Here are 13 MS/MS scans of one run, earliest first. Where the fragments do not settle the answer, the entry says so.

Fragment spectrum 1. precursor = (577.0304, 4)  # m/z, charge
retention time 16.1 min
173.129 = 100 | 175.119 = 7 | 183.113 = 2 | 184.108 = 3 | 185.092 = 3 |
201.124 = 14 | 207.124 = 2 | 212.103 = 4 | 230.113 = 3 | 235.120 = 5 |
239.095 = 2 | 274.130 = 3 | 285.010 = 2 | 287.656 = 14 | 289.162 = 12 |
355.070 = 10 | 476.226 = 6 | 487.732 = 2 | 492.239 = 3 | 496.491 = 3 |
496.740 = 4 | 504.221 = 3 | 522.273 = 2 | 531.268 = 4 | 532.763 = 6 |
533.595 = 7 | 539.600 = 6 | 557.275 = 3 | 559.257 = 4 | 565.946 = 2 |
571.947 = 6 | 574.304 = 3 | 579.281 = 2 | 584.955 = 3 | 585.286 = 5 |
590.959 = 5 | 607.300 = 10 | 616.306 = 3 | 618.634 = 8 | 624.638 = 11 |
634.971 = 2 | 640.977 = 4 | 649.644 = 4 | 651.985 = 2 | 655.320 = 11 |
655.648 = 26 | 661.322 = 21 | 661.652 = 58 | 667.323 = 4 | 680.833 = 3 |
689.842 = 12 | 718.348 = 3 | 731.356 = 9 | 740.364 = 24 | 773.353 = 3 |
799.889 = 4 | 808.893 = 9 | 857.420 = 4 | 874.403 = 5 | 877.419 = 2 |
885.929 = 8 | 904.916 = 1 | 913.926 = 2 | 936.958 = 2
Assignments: y1 at 175.119, y2 at 289.162, y4 at 574.304, y4²⁺ at 287.656, y9²⁺ at 531.268, y12³⁺ at 476.226, b2 at 201.124, b10²⁺ at 557.275, b15²⁺ at 808.893, y6-NH3 at 773.353, y7-NH3 at 874.403, y9-H2O²⁺ at 522.273, b2-H2O at 183.113, b15-H2O²⁺ at 799.889, a2 at 173.129
Likeliest peptide: TVQTGPH(+57.02)TFSMGLTTDRENR
Certainty: 25%
Lower-ranked matches: TVQTGPHTFSM(+57.02)GLTTDRENR, 10%; something unlisted, 65%
These differ only in where the modification sits.

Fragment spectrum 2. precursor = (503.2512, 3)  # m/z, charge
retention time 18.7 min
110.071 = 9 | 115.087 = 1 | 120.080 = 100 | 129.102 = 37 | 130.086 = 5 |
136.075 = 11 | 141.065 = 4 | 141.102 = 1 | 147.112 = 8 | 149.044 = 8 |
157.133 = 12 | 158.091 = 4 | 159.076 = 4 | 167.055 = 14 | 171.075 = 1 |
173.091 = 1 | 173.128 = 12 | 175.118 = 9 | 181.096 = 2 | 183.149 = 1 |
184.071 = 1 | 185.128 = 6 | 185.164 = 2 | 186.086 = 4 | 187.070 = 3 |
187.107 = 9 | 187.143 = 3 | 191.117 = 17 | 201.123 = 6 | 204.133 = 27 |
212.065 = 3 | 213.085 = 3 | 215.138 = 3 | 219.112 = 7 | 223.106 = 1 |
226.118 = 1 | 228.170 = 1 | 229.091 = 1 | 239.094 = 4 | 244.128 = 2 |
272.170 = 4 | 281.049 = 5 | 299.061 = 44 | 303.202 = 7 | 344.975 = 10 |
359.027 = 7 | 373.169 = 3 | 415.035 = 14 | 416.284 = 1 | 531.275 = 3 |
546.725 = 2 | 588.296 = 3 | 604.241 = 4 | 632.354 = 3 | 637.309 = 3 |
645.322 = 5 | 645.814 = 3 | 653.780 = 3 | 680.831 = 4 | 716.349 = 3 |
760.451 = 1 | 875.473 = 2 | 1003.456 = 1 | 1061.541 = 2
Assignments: none made
Likeliest peptide: no reliable match

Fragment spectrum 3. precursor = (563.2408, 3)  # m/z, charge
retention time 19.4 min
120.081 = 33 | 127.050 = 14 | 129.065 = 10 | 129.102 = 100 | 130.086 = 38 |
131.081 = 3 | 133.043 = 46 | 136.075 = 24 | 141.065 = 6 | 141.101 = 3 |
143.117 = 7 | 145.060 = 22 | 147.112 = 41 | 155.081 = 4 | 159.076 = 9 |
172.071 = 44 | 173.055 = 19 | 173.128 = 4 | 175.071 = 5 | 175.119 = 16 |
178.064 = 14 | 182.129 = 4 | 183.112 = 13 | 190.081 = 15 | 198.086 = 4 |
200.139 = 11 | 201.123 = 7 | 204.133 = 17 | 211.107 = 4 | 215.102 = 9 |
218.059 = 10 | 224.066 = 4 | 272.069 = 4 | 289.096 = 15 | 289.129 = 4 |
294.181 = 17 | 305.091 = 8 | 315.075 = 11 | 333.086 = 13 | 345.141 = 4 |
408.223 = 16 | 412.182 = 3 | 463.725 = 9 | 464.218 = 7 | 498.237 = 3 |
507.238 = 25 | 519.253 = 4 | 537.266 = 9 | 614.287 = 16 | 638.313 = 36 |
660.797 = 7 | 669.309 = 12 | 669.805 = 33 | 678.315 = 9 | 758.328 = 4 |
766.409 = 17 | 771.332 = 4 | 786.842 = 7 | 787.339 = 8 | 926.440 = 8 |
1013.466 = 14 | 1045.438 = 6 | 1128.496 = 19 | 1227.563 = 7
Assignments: y1 at 147.112, y2 at 294.181, y3 at 408.223, y4 at 537.266, y5 at 638.313, y6 at 766.409, y7 at 926.440, y7²⁺ at 463.725, y8 at 1013.466, y8²⁺ at 507.238, y9 at 1128.496, y10 at 1227.563, y10²⁺ at 614.287, y11²⁺ at 678.315, y12²⁺ at 758.328, y13²⁺ at 786.842, b2 at 173.055, b3 at 333.086, y1-H2O at 129.102, y1-NH3 at 130.086, y4-H2O at 519.253, y8-H2O²⁺ at 498.237, y11-H2O²⁺ at 669.309, y11-NH3²⁺ at 669.805, b3-H2O at 315.075, a2 at 145.060, a3 at 305.091, internal-VD at 215.102, internal-GC(+57.02) at 218.059, internal-C(+57.02)Q at 289.096, internal-TEN at 345.141, imm(F) at 120.081, imm(C(cam)) at 133.043, y13²⁺ isotope at 787.339
Likeliest peptide: N(+0.98)GC(+57.02)QVDSC(+57.02)KTENFK
Certainty: 90%
Lower-ranked matches: n/a
Mass error: +1.7 ppm
Explained intensity: 70%
Cleavages seen: 13 of 13
From protein: Uncharacterized protein (PTTT1_LOCUS21, A0A8J9RY30)
Species: Phaeodactylum tricornutum

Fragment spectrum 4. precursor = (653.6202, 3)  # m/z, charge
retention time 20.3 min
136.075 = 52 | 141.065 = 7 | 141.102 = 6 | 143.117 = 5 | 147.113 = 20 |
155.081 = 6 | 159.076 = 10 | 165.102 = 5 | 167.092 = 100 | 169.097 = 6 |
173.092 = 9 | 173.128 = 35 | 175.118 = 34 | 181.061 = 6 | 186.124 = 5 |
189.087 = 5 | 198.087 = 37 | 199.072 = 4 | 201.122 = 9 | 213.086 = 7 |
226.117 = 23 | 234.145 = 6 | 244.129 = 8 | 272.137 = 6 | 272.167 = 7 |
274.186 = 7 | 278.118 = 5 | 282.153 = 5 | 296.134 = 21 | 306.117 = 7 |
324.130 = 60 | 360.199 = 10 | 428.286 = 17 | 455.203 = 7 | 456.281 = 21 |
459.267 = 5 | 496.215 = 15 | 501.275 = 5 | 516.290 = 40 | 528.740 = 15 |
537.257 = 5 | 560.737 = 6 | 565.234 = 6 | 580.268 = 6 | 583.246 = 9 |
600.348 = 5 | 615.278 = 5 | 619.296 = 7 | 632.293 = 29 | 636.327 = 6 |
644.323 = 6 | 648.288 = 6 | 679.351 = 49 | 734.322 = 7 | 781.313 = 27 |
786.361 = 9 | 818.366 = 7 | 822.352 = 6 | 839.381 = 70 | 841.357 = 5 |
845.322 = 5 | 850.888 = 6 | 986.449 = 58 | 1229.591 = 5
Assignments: y1 at 175.118, y3 at 360.199, y4 at 459.267, y5 at 516.290, y6 at 679.351, y7 at 839.381, y8 at 986.449, y14²⁺ at 818.366, b2 at 324.130, b4 at 496.215, b5 at 583.246, b9²⁺ at 560.737, y2-NH3 at 272.137, y7-NH3 at 822.352, y14-CH4SO²⁺ at 786.361, b2-H2O at 306.117, b5-H2O at 565.234, b7-CH4SO at 781.313, a1 at 167.092, a2 at 296.134, internal-AS-H2O at 141.065, internal-TA-H2O at 155.081, internal-AS at 159.076, internal-TA at 173.092, internal-DK at 244.129, imm(Y) at 136.075
Likeliest peptide: H(+57.02)ETASM(+15.99)DKFC(+57.02)YGVANR
Certainty: 30%
Lower-ranked matches: (+57.02)-HETASM(+15.99)DKFC(+57.02)YGVANR, 25%; HE(+57.02)TASM(+15.99)DKFC(+57.02)YGVANR, 20%; something unlisted, 25%
These differ only in where the modification sits.

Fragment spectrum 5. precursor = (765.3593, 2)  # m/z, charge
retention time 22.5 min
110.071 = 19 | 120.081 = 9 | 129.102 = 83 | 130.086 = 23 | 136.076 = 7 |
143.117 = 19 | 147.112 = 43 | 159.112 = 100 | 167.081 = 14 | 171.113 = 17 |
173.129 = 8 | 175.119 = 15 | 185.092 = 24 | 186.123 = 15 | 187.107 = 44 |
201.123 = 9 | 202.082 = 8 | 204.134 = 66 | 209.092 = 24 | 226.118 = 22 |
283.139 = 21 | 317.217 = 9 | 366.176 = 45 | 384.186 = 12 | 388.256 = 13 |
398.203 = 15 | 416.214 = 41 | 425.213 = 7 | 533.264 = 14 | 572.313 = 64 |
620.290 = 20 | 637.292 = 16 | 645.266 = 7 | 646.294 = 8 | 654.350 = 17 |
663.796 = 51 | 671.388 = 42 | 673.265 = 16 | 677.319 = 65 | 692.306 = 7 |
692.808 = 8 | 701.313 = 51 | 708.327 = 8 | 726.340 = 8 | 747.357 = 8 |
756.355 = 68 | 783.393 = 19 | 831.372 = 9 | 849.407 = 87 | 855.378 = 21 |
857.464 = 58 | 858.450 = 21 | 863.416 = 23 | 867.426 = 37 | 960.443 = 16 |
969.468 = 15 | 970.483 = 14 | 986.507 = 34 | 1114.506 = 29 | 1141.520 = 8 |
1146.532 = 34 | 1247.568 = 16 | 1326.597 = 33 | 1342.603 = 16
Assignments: y1 at 147.112, y2 at 204.134, y4 at 416.214, y5 at 572.313, y6 at 671.388, y7 at 857.464, y8 at 986.507, y9 at 1146.532, y10 at 1247.568, y12²⁺ at 701.313, b2 at 226.118, b3 at 283.139, b4 at 384.186, b6 at 673.265, b9 at 1114.506, b11 at 1326.597, b11²⁺ at 663.796, b12²⁺ at 692.306, y1-H2O at 129.102, y1-NH3 at 130.086, y2-H2O at 186.123, y2-NH3 at 187.107, y4-H2O at 398.203, y6-NH3 at 654.350, y8-NH3 at 969.468, y12-NH3²⁺ at 692.808, b2-NH3 at 209.092, b4-H2O at 366.176, a6 at 645.266, parent-H2O²⁺ at 756.355
Likeliest peptide: KN(-17.03)GTC(+57.02)EWVRPDGK
Certainty: 75%
Lower-ranked matches: something unlisted, 25%

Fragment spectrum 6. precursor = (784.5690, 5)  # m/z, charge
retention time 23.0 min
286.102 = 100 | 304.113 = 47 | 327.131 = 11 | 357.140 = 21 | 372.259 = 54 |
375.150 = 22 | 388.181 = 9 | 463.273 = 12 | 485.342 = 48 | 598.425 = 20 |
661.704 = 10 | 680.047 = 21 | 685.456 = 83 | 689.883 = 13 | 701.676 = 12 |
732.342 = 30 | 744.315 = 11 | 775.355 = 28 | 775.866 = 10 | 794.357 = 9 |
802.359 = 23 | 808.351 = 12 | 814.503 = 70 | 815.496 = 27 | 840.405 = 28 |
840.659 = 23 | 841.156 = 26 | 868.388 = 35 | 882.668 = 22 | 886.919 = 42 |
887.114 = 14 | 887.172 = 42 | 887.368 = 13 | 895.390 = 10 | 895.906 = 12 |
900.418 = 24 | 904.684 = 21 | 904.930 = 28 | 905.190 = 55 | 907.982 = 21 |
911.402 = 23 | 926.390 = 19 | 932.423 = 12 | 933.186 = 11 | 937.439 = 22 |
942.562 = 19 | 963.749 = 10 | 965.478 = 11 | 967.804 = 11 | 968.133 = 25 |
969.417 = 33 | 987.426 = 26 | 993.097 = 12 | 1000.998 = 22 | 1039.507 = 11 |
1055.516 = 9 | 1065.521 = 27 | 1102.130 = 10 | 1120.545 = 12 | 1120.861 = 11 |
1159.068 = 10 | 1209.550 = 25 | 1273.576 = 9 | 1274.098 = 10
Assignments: y3 at 372.259, y4 at 485.342, y5 at 598.425, y6 at 685.456, y7 at 814.503, y8 at 942.562, y16²⁺ at 907.982, y17²⁺ at 965.478, y18²⁺ at 1000.998, y19²⁺ at 1065.521, b3 at 304.113, b4 at 375.150, b16²⁺ at 802.359, b18²⁺ at 895.390, b27³⁺ at 926.390, b28³⁺ at 969.417, b29³⁺ at 993.097, y8-NH3²⁺ at 463.273, b3-H2O at 286.102, b4-H2O at 357.140
Likeliest peptide: SSEAGEGADSKPKEETGEEADASK(+14.02)EQDEAQESIIKPK
Certainty: 15%
Lower-ranked matches: SSEAGEGADSKPKEETGEEADASKEQD(+14.02)EAQESIIKPK, 10%; SSEAGEGADSKPKEETGEEADASKE(+14.02)QDEAQESIIKPK, 5%; SSEAGEGADSKPKEETGEEADASKEQDE(+14.02)AQESIIKPK, 5%; something unlisted, 65%
These differ only in where the modification sits.

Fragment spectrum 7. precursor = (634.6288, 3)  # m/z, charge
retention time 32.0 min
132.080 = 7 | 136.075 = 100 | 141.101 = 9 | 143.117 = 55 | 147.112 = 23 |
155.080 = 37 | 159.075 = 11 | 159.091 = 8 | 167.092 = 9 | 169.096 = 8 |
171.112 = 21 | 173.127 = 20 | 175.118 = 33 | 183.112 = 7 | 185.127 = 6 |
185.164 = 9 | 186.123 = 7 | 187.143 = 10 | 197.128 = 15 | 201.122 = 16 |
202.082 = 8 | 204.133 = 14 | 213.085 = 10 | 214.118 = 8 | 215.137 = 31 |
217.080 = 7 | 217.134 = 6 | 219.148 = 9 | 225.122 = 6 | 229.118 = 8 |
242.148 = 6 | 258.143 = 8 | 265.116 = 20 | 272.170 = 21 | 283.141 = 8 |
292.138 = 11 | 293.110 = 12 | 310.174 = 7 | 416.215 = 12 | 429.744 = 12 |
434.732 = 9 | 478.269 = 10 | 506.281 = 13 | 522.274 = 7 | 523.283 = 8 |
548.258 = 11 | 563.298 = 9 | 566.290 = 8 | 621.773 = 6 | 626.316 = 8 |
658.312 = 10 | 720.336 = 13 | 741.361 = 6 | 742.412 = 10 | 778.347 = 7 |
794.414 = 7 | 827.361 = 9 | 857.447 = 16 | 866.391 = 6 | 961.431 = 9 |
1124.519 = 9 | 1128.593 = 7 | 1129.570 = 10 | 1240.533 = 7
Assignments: y1 at 147.112, y4 at 523.283, y9 at 1124.519, y12²⁺ at 720.336, y14²⁺ at 866.391, b2 at 171.112, b7 at 778.347, y2-NH3 at 258.143, a2 at 143.117, imm(Y) at 136.075
Likeliest peptide: AVYESLDGDD(+57.02)KETFQK
Certainty: 10%
Lower-ranked matches: AVYESLDGDDKE(+57.02)TFQK, 10%; AVYESLDGD(+57.02)DKETFQK, 10%; something unlisted, 70%
These differ only in where the modification sits.

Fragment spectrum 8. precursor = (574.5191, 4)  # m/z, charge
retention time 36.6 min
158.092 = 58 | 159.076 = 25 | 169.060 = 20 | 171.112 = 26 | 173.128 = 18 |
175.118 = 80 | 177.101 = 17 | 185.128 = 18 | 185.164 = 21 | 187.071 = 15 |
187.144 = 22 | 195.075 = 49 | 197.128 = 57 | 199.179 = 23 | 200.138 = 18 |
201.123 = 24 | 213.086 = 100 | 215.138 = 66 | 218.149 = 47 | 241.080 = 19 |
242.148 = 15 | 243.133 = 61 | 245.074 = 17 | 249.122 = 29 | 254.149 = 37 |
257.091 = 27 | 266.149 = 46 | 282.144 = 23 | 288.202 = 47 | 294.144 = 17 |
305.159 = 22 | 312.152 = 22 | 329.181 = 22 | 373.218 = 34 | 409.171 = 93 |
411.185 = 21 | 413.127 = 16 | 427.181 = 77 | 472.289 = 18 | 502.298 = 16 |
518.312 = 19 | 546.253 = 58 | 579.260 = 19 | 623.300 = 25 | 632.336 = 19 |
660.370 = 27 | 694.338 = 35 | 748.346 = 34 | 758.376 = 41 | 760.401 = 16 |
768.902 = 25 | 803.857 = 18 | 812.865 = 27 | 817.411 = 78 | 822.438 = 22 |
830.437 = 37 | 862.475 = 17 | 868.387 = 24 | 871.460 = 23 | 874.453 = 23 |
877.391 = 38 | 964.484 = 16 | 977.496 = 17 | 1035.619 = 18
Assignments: y2 at 218.149, y5 at 623.300, y5²⁺ at 312.152, y6 at 694.338, y7 at 822.438, y12²⁺ at 748.346, y13²⁺ at 812.865, y14²⁺ at 877.391, b2 at 187.071, y2-H2O at 200.138, y2-NH3 at 201.123, y3-H2O at 329.181, y13-H2O²⁺ at 803.857, y14-H2O²⁺ at 868.387, b2-H2O at 169.060, b3-H2O at 282.144, b4-H2O at 411.185, a2 at 159.076
Likeliest peptide: EGLEIEED(+57.02)EDEKKAFEEAK
Certainty: 10%
Lower-ranked matches: EGLEIEEDE(+57.02)DEKKAFEEAK, 10%; EGLEIEEDED(+57.02)EKKAFEEAK, 10%; EGLEIEEDEDE(+57.02)KKAFEEAK, 10%; something unlisted, 60%
These differ only in where the modification sits.

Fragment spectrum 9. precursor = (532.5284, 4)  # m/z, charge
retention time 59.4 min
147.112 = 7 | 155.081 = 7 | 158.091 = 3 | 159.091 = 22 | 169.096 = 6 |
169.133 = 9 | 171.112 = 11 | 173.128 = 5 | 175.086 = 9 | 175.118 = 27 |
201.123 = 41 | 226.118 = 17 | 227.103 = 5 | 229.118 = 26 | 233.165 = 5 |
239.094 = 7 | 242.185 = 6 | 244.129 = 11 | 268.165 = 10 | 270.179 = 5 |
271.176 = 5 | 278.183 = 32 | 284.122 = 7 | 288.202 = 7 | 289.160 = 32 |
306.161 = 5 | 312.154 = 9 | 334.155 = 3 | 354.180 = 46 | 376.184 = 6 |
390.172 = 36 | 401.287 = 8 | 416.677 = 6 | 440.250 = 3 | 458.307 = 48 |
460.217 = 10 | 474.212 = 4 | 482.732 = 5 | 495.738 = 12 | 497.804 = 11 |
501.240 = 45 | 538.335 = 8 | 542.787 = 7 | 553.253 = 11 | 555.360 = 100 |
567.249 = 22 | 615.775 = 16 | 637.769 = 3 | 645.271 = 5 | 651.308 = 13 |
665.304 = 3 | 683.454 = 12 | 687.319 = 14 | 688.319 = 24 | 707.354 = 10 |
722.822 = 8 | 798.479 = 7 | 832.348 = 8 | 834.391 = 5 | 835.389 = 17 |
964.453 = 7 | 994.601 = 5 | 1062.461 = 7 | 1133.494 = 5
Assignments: y1 at 175.118, y2 at 288.202, y3 at 401.287, y4 at 458.307, y5 at 555.360, y5²⁺ at 278.183, y6 at 683.454, y7 at 798.479, y9 at 994.601, y9²⁺ at 497.804, b2 at 171.112, b10 at 1062.461, b11 at 1133.494, b16²⁺ at 835.389, y1-NH3 at 158.091, y2-NH3 at 271.176, y5-NH3 at 538.335, internal-PG at 155.081, internal-PA at 169.096, internal-DK at 244.129, internal-APV at 268.165, internal-VIG at 270.179, internal-PAD at 284.122, internal-PVD at 312.154, internal-PVDK at 440.250, imm(W) at 159.091
Likeliest peptide: AVIGWVDPADAPVDKPGLLR, carrying a calcium ion in place of two protons (+37.947 Da) at an undetermined site
Certainty: 90%
Lower-ranked matches: n/a
From protein: Uncharacterized protein (PTTT1_LOCUS39300, A0A8J9SEX7)
Species: Phaeodactylum tricornutum

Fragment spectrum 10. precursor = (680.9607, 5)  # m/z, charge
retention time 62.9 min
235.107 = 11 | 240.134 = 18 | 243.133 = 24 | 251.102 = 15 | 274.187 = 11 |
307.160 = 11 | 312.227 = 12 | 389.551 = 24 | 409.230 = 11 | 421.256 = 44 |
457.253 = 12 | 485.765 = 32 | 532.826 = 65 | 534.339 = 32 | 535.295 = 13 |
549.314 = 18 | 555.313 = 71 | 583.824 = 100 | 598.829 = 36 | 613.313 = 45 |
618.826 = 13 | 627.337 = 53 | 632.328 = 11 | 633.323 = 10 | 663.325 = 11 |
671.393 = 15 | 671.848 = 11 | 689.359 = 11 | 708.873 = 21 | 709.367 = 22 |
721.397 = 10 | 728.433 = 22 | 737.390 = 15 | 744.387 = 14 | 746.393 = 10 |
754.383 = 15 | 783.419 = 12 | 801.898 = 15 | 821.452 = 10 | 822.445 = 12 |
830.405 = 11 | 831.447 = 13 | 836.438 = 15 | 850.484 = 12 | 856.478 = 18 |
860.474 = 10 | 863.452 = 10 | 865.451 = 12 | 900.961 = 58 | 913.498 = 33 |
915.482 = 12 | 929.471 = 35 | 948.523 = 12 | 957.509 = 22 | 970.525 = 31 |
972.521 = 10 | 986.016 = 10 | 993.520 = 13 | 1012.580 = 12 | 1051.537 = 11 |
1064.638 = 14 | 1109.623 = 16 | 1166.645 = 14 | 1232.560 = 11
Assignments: y2 at 274.187, y3 at 421.256, y4 at 534.339, y6 at 856.478, y7 at 970.525, y7²⁺ at 485.765, y8²⁺ at 535.295, y9 at 1166.645, y9²⁺ at 583.824, y9³⁺ at 389.551, y10²⁺ at 627.337, y11²⁺ at 708.873, y12²⁺ at 744.387, y14²⁺ at 865.451, b3 at 312.227, b7 at 831.447, b15²⁺ at 836.438, b16²⁺ at 900.961, b17²⁺ at 957.509, y10-NH3²⁺ at 618.826, b14-NH3²⁺ at 746.393, internal-AY at 235.107, internal-LE at 243.133, internal-YS at 251.102
Likeliest peptide: VVLEKFDIELAHGGYELAYSPVNQH(+57.02)IFVR
Certainty: 50%
Lower-ranked matches: something unlisted, 50%

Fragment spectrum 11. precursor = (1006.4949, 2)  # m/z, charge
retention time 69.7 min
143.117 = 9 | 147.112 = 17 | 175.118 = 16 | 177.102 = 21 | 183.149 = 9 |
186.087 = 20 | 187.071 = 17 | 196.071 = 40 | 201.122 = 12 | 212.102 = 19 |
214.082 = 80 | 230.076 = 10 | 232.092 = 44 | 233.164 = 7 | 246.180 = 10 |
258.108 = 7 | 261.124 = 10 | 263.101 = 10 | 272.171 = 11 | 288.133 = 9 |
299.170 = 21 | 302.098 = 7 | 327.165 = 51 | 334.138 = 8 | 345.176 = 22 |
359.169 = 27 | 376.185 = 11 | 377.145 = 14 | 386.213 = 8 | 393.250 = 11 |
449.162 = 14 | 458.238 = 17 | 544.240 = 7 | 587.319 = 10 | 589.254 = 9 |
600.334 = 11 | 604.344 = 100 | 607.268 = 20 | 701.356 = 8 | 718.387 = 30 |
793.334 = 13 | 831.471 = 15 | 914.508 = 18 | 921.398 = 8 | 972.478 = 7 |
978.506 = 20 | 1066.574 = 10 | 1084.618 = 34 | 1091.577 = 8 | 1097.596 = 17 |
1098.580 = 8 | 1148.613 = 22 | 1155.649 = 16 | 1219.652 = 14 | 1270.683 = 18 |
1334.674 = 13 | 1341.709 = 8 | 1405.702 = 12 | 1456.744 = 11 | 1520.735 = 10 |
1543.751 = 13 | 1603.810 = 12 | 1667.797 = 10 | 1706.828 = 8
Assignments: y1 at 147.112, y2 at 246.180, y3 at 393.250, y5 at 604.344, y6 at 718.387, y7 at 831.471, y8 at 978.506, y10 at 1148.613, y11 at 1219.652, y12 at 1334.674, y13 at 1405.702, y14 at 1520.735, y15 at 1667.797, b2 at 232.092, b3 at 345.176, b5 at 607.268, b7 at 793.334, b9 at 921.398, y5-NH3 at 587.319, y6-NH3 at 701.356, y8-CH4SO at 914.508, y10-CH4SO at 1084.618, y11-CH4SO at 1155.649, y12-CH4SO at 1270.683, y13-CH4SO at 1341.709, y14-CH4SO at 1456.744, y15-CH4SO at 1603.810, b2-H2O at 214.082, b3-H2O at 327.165, b5-H2O at 589.254, internal-DA at 187.071, internal-SI at 201.122, internal-NP at 212.102, internal-ADA at 258.108, internal-IM(+15.99) at 261.124, internal-FD at 263.101, internal-DAD at 302.098, internal-FDA at 334.138, internal-PNF at 359.169, internal-IFD at 376.185, internal-FDAD at 449.162, internal-PNFV at 458.238
Likeliest peptide: (+57.02)-SSIFDADAGIM(+15.99)LNPNFVK
Certainty: 75%
Lower-ranked matches: something unlisted, 25%

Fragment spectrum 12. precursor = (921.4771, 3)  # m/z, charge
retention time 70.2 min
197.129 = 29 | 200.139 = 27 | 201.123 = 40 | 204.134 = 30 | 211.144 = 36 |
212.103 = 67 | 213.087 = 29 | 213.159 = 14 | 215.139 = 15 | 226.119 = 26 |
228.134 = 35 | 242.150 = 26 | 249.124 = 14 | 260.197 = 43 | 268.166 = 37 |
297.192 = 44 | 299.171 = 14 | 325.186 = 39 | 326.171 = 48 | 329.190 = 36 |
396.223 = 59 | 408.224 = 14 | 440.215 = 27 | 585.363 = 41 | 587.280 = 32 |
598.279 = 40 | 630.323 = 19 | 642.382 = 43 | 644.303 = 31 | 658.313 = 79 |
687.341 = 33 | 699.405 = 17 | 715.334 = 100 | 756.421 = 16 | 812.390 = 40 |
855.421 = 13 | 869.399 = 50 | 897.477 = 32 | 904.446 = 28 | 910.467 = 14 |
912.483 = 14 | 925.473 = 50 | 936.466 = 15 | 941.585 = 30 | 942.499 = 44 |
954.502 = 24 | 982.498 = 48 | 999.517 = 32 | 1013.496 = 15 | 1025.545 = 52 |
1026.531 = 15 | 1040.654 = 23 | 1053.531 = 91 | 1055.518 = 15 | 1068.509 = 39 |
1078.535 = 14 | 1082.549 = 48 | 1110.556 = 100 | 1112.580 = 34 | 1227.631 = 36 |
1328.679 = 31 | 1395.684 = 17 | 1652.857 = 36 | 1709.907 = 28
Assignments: y2 at 260.197, y5 at 585.363, y6 at 699.405, y8 at 942.499, y11 at 1227.631, y12 at 1328.679, y16 at 1652.857, b5 at 644.303, b6 at 715.334, b7 at 812.390, b8 at 869.399, b9 at 982.498, b10 at 1110.556, y8-NH3 at 925.473, a6 at 687.341, a9 at 954.502, internal-PGG at 212.103, internal-APG at 226.119, internal-GGL at 228.134, internal-VAP at 268.166, internal-GLQ at 299.171, internal-NPL at 325.186, internal-PLD at 326.171, internal-PGLQ at 396.223, internal-NPLD at 440.215
Likeliest peptide: (+57.02)-RDESVAPGLQPGGLTGDLGWNPLDIK
Certainty: 20%
Lower-ranked matches: RD(+57.02)ESVAPGLQPGGLTGDLGWNPLDIK, 5%; RDE(+57.02)SVAPGLQPGGLTGDLGWNPLDIK, 5%; something unlisted, 70%
These differ only in where the modification sits.

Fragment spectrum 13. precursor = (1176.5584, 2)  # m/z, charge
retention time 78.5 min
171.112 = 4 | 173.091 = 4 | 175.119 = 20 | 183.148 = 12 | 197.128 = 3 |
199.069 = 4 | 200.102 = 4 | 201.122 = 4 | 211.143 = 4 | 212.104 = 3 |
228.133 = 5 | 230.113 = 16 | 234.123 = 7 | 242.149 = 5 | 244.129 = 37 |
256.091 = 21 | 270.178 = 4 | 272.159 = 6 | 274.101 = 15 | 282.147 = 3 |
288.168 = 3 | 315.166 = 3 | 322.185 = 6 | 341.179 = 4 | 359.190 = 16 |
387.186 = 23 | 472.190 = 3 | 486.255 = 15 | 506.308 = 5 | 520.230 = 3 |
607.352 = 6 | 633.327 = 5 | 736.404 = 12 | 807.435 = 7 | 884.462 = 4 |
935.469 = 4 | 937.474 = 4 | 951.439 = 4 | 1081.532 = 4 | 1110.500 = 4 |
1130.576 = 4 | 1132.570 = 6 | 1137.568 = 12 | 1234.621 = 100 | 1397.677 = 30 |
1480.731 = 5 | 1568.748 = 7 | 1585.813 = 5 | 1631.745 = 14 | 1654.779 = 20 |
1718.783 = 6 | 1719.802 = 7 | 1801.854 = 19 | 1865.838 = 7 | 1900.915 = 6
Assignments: y1 at 175.119, y2 at 322.185, y4 at 506.308, y5 at 607.352, y6 at 736.404, y7 at 807.435, y10 at 1137.568, y11 at 1234.621, y12 at 1397.677, y14 at 1631.745, y15 at 1718.783, y16 at 1865.838, b3 at 274.101, b4 at 387.186, b5 at 486.255, b6 at 633.327, y15-CH4SO at 1654.779, y16-CH4SO at 1801.854, y17-CH4SO at 1900.915, b2-H2O at 199.069, b3-H2O at 256.091, a4 at 359.190, internal-GI at 171.112, internal-TA at 173.091, internal-GIV at 270.178, internal-TGI at 272.159
Likeliest peptide: DTGIVFSSM(+15.99)YPGC(+57.02)IAETALFR isolated at M+1
Certainty: 99%
Lower-ranked matches: n/a
Explained intensity: 69%
Cleavages seen: 14 of 20
From protein: Protochlorophyllide reductase (PTTT1_LOCUS38559, A0A8J9X6P2)
Species: Phaeodactylum tricornutum

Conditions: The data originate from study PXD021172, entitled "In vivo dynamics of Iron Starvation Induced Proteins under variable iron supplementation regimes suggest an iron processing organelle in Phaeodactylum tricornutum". This sample is of Phaeodactylum tricornutum origin. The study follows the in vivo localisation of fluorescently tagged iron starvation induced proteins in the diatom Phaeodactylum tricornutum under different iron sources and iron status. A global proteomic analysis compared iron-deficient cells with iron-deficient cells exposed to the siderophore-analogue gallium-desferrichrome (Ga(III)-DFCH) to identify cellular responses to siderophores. Sample details: material: cells. The proteins had been digested by trypsin. MS used: Q Exactive Plus.